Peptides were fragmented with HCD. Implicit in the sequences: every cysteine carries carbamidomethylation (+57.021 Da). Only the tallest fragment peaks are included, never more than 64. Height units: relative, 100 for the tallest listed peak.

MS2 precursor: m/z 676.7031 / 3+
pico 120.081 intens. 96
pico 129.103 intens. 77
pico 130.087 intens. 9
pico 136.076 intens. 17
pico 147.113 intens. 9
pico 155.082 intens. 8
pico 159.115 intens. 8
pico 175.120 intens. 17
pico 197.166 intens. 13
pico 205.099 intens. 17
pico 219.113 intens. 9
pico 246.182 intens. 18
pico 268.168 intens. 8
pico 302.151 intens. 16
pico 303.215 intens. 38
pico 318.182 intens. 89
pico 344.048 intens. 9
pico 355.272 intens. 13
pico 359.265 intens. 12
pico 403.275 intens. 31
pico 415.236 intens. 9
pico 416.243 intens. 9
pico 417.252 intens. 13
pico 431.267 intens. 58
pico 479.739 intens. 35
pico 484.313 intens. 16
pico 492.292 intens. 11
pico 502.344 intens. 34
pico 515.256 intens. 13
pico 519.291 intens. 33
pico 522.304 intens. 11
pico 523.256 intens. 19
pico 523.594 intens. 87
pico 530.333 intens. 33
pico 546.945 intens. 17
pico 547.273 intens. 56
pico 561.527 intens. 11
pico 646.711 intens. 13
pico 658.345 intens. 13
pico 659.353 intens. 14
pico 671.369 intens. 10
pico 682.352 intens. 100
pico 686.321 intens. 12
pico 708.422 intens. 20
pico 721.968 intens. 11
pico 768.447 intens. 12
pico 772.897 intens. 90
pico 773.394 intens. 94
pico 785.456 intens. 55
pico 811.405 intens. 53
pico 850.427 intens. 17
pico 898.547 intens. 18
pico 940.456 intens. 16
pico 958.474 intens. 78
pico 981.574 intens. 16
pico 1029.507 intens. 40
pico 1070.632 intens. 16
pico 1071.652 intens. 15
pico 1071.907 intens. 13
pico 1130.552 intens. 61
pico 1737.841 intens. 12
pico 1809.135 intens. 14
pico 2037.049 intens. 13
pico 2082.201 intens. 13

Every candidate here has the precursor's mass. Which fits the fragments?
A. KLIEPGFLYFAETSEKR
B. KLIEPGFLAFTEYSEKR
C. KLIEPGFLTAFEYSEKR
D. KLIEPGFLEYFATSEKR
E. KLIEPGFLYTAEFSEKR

C = KLIEPGFLTAFEYSEKR. b and y ions that find a matching peak: 9 for A, 11 for B, 16 for C, 9 for D and 9 for E.

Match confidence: 99%
Fragment annotation: 682.352 is y5; 120.081 is immonium F; 773.394 is y13++ M+1; 772.897 is y13++; 318.182 is internal-GFL; 958.474 is y7; 1130.552 is y9; 785.456 is b7; 811.405 is y6; 1029.507 is y8; 303.215 is y2; 479.739 is y7++; 519.291 is y4; 898.547 is b8; 205.099 is internal-GF; 175.120 is y1; 136.076 is immonium Y; 981.574 is b9-H2O; 302.151 is internal-PGF; 1070.632 is b10; 484.313 is b4; 940.456 is y7-H2O; 515.256 is y8++; 355.272 is b3; 219.113 is internal-AF; 415.236 is y3-NH3; 155.082 is internal-PG